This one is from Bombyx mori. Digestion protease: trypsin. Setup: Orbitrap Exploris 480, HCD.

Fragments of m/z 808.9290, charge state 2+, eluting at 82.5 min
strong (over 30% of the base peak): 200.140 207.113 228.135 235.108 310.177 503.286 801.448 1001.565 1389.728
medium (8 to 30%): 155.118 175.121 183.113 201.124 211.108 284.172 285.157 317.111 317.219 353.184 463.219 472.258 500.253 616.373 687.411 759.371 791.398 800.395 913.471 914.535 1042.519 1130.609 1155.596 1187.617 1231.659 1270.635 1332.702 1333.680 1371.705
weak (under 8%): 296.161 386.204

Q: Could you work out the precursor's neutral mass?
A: 1615.843 Da, from (m/z − 1.00728) × 2.

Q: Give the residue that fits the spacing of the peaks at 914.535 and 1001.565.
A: They sit 87.030 apart, and that matches serine (S) (residue mass 87.032).

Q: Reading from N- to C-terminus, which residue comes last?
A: That is lysine (K).

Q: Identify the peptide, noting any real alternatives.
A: NLGTTESINALGEGLK [near certain]

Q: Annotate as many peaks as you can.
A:
ion	m/z
a2	200.140
b2	228.135
y10	1001.565
y8	801.448
y14	1389.728
y5	503.286
y12	1231.659
y11	1130.609
y6	616.373
y9	914.535
internal SI-H2O	183.113
y3	317.219
b3	285.157
y7	687.411
internal SI	201.124
y13	1332.702
b2-NH3	211.108
y14-H2O	1371.705
b4	386.204

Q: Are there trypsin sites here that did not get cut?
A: Missed cleavages: none.